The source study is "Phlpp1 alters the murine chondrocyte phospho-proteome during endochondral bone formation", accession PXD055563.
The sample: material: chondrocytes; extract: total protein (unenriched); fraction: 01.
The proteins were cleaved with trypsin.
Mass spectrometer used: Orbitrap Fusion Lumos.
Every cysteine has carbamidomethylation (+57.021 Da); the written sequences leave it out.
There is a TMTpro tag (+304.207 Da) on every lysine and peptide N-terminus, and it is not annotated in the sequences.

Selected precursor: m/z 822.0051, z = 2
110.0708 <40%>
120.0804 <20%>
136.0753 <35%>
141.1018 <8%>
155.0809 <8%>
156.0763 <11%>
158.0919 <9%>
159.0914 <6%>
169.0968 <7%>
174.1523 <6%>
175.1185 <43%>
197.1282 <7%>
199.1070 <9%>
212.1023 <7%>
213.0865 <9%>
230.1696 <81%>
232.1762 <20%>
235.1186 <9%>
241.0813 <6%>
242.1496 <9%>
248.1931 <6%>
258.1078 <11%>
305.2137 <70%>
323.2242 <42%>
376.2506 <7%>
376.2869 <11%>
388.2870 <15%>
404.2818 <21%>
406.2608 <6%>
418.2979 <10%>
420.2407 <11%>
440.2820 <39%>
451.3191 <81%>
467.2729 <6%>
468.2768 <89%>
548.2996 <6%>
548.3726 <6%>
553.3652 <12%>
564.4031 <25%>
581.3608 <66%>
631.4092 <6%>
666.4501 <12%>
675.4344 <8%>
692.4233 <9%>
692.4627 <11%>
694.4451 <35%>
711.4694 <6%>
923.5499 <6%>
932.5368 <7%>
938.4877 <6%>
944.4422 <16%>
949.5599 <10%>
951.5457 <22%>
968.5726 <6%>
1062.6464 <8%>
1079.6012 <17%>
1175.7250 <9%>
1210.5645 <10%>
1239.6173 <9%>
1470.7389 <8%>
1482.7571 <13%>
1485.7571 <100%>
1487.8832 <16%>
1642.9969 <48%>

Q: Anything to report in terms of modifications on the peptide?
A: No, none.

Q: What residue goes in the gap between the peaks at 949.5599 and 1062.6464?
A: For a gap of 113.0865, the match is leucine or isoleucine (L/I), with residue mass 113.0841.

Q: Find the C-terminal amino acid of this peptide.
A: Lysine (K)

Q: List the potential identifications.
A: YLLQEQLK (prob. 0.99)

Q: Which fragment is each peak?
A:
* 451.32 = y1
* 564.40 = y2
* 692.46 = y3
* 949.56 = y5
* 1062.65 = y6
* 1175.73 = y7
* 468.28 = b1
* 581.36 = b2
* 694.45 = b3
* 951.55 = b5
* 1079.60 = b6
* 675.43 = y3-NH3
* 932.54 = y5-NH3
* 440.28 = a1
* 553.37 = a2
* 666.45 = a3
* 923.55 = a5
* 1643.00 = prec
* 136.08 = immonium Y
* 305.21 = cleaved tag

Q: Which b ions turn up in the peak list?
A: b1, b2, b3, b5 and b6.

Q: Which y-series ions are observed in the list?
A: y1, y2, y3, y5, y6 and y7.

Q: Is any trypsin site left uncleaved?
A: There are none.

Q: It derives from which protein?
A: Lon protease homolog, mitochondrial (Lonp1, Q8CGK3), residues 383 to 390.